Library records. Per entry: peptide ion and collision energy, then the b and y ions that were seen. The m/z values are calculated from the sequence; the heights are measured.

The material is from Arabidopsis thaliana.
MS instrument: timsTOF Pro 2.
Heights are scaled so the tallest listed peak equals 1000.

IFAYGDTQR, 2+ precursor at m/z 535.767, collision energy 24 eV
(261.160 429) <b2>
(332.197 312) <b3>
(519.252 445) <y4>
(576.274 883) <y5>
(739.337 681) <y6>
(810.374 1000) <y7>
(957.442 192) <y8>

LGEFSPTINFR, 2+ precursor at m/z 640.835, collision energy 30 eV
(322.187 382) <y2>
(436.230 151) <y3>
(534.256 400) <b5>
(650.362 327) <y5>
(747.415 1000) <y6>
(834.447 764) <y7>
(845.440 442) <b8>
(981.515 606) <y8>
(1110.558 291) <y9>
(1167.579 515) <y10>

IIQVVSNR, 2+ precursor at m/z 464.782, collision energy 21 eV
(355.234 375) <b3>
(376.194 469) <y3>
(454.302 253) <b4>
(475.262 363) <y4>
(574.331 388) <y5>
(702.389 1000) <y6>
(754.446 273) <b7>
(815.473 408) <y7>

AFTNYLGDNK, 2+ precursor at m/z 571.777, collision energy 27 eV
(261.156 929) <y2>
(433.204 517) <y4>
(546.288 247) <y5>
(709.352 1000) <y6>
(710.351 527) <b6>
(823.394 170) <y7>
(924.442 439) <y8>

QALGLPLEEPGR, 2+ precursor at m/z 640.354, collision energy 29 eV
(329.193 520) <y3>
(458.236 787) <y4>
(483.293 1000) <b5>
(587.278 507) <y5>
(700.362 613) <y6>
(797.415 733) <y7>
(967.521 373) <y9>
(1080.605 646) <y10>

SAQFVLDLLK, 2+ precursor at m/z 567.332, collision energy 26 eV
(287.135 1000) <b3>
(434.203 443) <b4>
(488.308 791) <y4>
(533.272 715) <b5>
(601.392 399) <y5>
(646.356 411) <b6>
(700.460 361) <y6>
(847.529 614) <y7>
(975.587 544) <y8>

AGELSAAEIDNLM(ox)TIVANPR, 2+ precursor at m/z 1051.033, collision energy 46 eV
(272.172 981) <y2>
(371.193 906) <b4>
(386.215 991) <y3>
(457.252 1000) <y4>
(458.225 321) <b5>
(529.262 849) <b6>
(556.320 868) <y5>
(600.299 189) <b7>
(669.404 736) <y6>
(729.341 868) <b8>
(770.452 453) <y7>
(842.425 868) <b9>
(917.487 953) <y8>
(957.452 387) <b10>
(1030.571 887) <y9>
(1184.579 773) <b12>
(1259.641 500) <y11>
(1372.725 472) <y12>
(1432.662 500) <b14>
(1501.768 764) <y13>
(1572.805 85) <y14>
(1643.842 85) <y15>

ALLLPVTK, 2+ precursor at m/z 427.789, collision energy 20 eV
(347.229 450) <y3>
(444.282 608) <y4>
(557.366 667) <y5>
(670.450 1000) <y6>
(783.534 428) <y7>

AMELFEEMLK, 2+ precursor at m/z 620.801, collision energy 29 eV
(391.237 981) <y3>
(520.280 399) <y4>
(649.323 251) <y5>
(796.391 1000) <y6>
(850.365 264) <b7>
(909.475 386) <y7>
(1038.518 386) <y8>

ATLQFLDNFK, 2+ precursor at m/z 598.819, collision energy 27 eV
(408.224 497) <y3>
(523.251 1000) <y4>
(636.335 201) <y5>
(783.404 846) <y6>
(789.414 543) <b7>
(911.462 624) <y7>
(1024.546 570) <y8>

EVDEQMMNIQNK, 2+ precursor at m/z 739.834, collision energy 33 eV
(261.156 1000) <y2>
(389.214 745) <y3>
(502.298 213) <y4>
(601.246 773) <b5>
(616.341 85) <y5>
(747.382 667) <y6>
(863.327 376) <b7>
(878.422 667) <y7>
(1006.481 546) <y8>
(1135.523 390) <y9>
(1218.513 241) <b10>
(1250.550 199) <y10>

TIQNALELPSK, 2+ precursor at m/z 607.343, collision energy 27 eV
(331.198 659) <y3>
(343.198 1000) <b3>
(573.324 920) <y5>
(641.362 865) <b6>
(686.408 730) <y6>
(757.445 635) <y7>
(871.488 373) <y8>
(883.488 349) <b8>
(999.547 587) <y9>

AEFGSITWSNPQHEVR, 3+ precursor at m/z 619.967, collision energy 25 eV
(383.204 764) <y6++>
(483.741 511) <y8++>
(492.209 577) <b5>
(540.289 214) <y4>
(576.781 478) <y9++>
(627.305 692) <y10++>
(683.847 912) <y11++>
(727.363 764) <y12++>
(728.336 896) <b13++>
(755.873 621) <y13++>
(765.400 396) <y6>
(829.408 1000) <y14++>
(879.443 236) <y7>
(893.929 879) <y15++>
(966.475 434) <y8>
(1152.554 555) <y9>
(1366.686 247) <y11>

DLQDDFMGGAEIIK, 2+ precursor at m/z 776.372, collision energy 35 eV
(472.204 356) <b4>
(502.324 569) <y4>
(587.231 69) <b5>
(630.382 675) <y6>
(687.404 1000) <y7>
(734.299 794) <b6>
(818.444 675) <y8>
(865.340 406) <b7>
(922.361 456) <b8>
(965.512 525) <y9>
(1080.539 594) <y10>
(1179.462 600) <b11>
(1195.566 381) <y11>
(1292.546 112) <b12>
(1323.625 550) <y12>